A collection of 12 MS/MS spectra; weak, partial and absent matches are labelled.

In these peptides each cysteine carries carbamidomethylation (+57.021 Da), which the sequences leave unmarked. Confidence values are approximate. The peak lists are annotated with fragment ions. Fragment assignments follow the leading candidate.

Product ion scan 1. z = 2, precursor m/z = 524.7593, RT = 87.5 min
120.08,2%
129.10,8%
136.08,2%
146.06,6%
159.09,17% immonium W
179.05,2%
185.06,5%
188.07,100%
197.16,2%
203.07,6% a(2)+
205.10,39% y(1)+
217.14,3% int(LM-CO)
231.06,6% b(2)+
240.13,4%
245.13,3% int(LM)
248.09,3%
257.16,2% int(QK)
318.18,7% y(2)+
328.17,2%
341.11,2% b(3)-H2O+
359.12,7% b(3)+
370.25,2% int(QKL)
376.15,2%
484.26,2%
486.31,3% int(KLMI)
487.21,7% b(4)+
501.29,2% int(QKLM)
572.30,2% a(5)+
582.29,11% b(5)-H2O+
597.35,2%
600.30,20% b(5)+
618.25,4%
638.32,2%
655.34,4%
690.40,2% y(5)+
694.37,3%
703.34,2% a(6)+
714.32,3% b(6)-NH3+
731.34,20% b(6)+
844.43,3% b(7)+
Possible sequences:
  DDQKLMIW (very high)
Monoisotopic mass: 1047.5059 Da; Backbone bonds with an ion: 6 of 7; Measured neutral mass: 1047.504 Da

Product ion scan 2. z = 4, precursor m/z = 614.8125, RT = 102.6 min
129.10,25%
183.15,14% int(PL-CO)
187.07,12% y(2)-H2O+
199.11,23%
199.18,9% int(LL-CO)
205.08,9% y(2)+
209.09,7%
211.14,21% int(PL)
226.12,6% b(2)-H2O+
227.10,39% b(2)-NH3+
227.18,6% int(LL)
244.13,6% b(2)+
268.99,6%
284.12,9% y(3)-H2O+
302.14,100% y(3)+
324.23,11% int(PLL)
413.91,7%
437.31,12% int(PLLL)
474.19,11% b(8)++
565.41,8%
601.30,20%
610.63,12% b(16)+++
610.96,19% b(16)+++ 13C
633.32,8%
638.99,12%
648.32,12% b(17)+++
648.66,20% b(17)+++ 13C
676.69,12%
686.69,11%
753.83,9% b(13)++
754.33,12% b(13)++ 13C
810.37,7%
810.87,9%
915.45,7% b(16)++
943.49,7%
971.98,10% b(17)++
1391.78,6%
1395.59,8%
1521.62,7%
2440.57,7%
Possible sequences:
  DKCDAGYHASCLKPLLLLVPEG (high)
Monoisotopic mass: 2455.2240 Da; Backbone bonds with an ion: 7 of 21; Measured neutral mass: 2455.221 Da

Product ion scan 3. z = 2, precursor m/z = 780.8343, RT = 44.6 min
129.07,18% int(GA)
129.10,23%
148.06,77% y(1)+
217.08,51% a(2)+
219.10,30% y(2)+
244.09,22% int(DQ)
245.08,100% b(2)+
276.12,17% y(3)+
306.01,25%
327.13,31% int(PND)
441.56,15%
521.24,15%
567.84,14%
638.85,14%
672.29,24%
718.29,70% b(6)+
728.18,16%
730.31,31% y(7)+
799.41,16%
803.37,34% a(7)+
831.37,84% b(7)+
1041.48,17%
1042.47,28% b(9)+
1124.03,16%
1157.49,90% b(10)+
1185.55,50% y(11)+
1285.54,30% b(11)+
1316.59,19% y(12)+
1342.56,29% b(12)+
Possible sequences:
  DEMGERLPNDQGAE (very high)
Monoisotopic mass: 1559.6522 Da; Backbone bonds with an ion: 9 of 13; Measured neutral mass: 1559.654 Da

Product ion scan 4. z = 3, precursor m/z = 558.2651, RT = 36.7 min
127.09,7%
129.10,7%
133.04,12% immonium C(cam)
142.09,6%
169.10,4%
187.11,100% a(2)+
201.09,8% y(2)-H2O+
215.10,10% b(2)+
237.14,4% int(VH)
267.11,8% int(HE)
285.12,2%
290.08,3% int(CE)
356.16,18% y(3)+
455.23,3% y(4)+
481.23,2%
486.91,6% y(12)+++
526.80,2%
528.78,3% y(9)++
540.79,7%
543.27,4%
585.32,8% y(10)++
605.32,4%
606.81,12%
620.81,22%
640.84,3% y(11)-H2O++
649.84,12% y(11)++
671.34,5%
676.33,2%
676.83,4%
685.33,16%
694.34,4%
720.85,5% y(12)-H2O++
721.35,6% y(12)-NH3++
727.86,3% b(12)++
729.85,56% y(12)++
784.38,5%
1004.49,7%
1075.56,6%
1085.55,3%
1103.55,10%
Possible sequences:
  DVCEIRESTKVHEA (high)
Monoisotopic mass: 1671.7886 Da; Backbone bonds with an ion: 7 of 13; Measured neutral mass: 1671.773 Da

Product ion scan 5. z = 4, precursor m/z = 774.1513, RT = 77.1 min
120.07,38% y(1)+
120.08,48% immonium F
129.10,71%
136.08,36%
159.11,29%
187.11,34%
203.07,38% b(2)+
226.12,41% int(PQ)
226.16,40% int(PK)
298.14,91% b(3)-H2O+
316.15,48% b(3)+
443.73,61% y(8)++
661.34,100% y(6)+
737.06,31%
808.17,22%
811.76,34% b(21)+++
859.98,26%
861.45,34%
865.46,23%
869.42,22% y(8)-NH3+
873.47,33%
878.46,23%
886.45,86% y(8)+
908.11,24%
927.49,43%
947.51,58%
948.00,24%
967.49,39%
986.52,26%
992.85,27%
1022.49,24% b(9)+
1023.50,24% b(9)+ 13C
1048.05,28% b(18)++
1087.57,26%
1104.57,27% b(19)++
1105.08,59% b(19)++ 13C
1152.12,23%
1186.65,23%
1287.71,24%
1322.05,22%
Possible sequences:
  DSLFGSWKTPSKEKKNFNLPQPKMANT (high)
Monoisotopic mass: 3092.5753 Da; Backbone bonds with an ion: 7 of 26; Measured neutral mass: 3092.576 Da

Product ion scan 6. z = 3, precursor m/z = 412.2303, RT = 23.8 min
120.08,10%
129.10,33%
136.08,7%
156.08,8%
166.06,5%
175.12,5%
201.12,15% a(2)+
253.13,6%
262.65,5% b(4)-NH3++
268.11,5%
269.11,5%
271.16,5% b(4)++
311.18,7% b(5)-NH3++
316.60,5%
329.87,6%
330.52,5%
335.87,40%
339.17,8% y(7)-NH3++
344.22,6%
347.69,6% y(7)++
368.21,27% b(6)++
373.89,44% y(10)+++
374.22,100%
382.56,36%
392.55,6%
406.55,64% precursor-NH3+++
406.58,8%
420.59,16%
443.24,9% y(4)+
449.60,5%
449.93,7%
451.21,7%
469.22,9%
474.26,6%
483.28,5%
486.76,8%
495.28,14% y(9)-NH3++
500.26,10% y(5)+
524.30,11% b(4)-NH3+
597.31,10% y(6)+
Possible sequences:
  DLRRPPGPGRN (high)
Monoisotopic mass: 1233.6691 Da; Backbone bonds with an ion: 5 of 10; Measured neutral mass: 1233.669 Da

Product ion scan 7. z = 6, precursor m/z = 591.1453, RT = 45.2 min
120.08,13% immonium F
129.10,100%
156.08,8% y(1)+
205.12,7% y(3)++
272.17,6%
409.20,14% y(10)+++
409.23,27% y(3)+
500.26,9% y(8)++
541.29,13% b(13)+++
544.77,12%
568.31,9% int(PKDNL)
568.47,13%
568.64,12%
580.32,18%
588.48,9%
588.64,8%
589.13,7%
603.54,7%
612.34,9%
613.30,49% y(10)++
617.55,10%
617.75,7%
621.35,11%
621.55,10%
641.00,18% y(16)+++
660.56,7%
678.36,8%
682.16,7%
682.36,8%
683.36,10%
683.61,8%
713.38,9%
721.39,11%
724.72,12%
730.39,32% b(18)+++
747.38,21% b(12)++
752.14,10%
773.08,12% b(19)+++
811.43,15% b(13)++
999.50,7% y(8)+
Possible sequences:
  DEWRPAERPEVKKPKDNLKPEGEFEKPRH (high)
Monoisotopic mass: 3540.8226 Da; Backbone bonds with an ion: 7 of 28; Measured neutral mass: 3540.828 Da

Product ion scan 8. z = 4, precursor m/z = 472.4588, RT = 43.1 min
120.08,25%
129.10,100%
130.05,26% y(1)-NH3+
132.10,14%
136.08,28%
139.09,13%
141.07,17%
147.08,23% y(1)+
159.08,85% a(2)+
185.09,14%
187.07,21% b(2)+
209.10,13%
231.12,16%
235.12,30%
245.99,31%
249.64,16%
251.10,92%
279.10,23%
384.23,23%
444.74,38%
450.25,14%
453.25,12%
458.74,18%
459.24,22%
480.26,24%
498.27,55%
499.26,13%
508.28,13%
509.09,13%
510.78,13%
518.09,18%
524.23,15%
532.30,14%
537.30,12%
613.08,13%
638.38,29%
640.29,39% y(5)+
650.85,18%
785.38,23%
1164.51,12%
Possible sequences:
  DAMTPHAPMSHAPMQHQ (low)
Measured neutral mass: 1885.806 Da

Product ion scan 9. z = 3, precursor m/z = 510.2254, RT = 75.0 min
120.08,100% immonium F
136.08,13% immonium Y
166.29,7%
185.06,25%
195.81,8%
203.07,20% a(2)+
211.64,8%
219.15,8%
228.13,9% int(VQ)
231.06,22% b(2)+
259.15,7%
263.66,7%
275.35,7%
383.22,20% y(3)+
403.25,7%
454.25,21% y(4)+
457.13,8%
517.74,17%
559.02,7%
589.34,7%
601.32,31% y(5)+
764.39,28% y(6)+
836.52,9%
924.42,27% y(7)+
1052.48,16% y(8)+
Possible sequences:
  DDFVQCYFAHRA (very high)
Monoisotopic mass: 1527.6565 Da; Backbone bonds with an ion: 7 of 11; Measured neutral mass: 1527.654 Da

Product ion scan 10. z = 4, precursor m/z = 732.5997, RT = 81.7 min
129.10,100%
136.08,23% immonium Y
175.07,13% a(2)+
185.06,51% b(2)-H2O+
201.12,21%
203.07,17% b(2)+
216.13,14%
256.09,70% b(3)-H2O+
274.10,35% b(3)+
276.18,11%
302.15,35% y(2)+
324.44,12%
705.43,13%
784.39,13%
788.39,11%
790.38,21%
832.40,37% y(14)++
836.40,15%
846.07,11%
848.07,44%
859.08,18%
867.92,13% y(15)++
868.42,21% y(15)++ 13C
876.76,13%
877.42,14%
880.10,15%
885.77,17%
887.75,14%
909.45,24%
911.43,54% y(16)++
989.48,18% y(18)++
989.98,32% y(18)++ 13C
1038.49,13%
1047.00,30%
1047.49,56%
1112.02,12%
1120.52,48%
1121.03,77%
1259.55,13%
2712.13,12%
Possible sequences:
  DSAISSKFNGVSAGNGRTGEERYLEPW (high)
Monoisotopic mass: 2926.3846 Da; Backbone bonds with an ion: 7 of 26; Measured neutral mass: 2926.370 Da

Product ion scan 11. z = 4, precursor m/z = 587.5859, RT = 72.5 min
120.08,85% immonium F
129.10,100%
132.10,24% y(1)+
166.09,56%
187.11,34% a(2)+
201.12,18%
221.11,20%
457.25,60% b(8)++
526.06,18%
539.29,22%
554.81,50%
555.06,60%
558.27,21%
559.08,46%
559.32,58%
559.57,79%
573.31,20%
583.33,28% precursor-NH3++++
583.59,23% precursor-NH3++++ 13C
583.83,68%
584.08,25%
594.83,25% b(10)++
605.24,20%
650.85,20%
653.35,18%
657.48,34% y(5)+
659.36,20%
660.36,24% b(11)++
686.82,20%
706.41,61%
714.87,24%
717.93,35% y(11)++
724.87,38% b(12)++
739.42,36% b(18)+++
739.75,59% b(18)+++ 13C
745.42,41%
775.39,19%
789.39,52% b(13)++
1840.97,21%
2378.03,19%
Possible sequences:
  DVLARRSDFKMEEIKRLKL (high)
Monoisotopic mass: 2346.3206 Da; Backbone bonds with an ion: 7 of 18; Measured neutral mass: 2346.314 Da

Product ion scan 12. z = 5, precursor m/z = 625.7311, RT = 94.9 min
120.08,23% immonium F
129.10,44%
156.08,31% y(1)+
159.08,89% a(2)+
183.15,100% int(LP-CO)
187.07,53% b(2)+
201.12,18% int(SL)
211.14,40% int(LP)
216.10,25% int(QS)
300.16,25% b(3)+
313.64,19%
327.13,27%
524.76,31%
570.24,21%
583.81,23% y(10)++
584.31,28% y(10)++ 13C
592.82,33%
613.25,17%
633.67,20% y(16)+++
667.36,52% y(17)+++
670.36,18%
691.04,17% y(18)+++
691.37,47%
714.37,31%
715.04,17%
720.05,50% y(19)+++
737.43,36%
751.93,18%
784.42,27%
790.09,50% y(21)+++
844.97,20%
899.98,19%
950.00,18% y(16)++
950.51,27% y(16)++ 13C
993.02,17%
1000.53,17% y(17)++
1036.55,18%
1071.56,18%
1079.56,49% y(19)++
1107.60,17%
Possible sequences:
  DALEQSLPLSATTNEIFKHAKRLGYANH (high)
Monoisotopic mass: 3123.6101 Da; Backbone bonds with an ion: 9 of 27; Measured neutral mass: 3123.619 Da

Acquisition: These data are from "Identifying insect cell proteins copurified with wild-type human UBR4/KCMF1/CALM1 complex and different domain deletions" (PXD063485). The biological source of the sample is Trichoplusia ni. Experimental condition: strain: High Five cells; material: purified recombinant human UBR4/KCMF1/CALM1 complex with copurified insect proteins; extract: HisTrap affinity and size-exclusion purification. Digestion was done with Asp-N. The spectra come from Orbitrap Exploris 480, and fragmentation was by HCD.